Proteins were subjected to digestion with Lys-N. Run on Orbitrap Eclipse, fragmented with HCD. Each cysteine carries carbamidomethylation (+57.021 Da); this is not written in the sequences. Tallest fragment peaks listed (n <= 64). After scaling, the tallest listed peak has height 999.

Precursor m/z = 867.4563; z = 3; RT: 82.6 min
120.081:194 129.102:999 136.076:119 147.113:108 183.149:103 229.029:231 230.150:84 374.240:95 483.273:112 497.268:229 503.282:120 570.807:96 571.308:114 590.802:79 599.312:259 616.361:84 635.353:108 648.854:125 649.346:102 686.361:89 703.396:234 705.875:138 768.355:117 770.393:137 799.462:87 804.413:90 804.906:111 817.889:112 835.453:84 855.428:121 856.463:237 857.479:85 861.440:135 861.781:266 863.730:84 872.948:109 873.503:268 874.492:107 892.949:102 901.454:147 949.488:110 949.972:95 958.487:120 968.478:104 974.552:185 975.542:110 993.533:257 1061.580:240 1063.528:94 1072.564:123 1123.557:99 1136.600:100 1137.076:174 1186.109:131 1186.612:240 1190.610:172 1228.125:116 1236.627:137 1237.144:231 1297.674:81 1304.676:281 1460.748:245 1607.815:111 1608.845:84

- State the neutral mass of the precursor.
  2599.347 Da, where the mass equals 3 times (m/z − 1.00728).

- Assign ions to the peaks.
  147.11 is y1, 374.24 is y3, 503.28 is y4, 616.36 is y5, 703.40 is y6, 873.50 is y8, 974.55 is y9, 1061.58 is y10, 1190.61 is y11, 1304.68 is y12, 1460.75 is y14, 1607.82 is y15, 804.41 is y15++, 872.95 is y16++, 901.45 is y17++, 1186.11 is y22++, 1236.63 is y23++, 230.15 is b2, 686.36 is b6, 799.46 is b7, 856.46 is b8, 993.53 is b9, 497.27 is b9++, 570.81 is b10++, 599.31 is b11++, 648.85 is b12++, 705.88 is b13++, 770.39 is b14++, 892.95 is b17++, 949.49 is b18++, 129.10 is y1-H2O, 1063.53 is y20-NH3++, 1228.13 is y23-NH3++, 975.54 is b9-H2O, 1123.56 is b10-NH3, 590.80 is b11-NH3++, 804.91 is b15-H2O++, 855.43 is b16-H2O++, 861.44 is precursor-H2O+++, 861.78 is precursor-NH3+++, 120.08 is imm(F), 571.31 is b10++ 13C, 1186.61 is y22++ 13C

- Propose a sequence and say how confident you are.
  KTVEEVLGHFGVNESTGLSLEQVK
Confidence: 0.99

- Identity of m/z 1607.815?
  Peak m/z 1607.815 -> y15: the last 15 residues (FGVNESTGLSLEQVK), charge 1+.

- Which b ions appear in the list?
  b2, b6, b7, b8, b9, b10, b11, b12, b13, b14, b17 and b18.

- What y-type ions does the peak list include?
  y1, y3, y4, y5, y6, y8, y9, y10, y11, y12, y14, y15, y16, y17, y22 and y23.

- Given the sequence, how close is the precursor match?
  The error is -0.9 ppm, given a calculated m/z of 867.4571.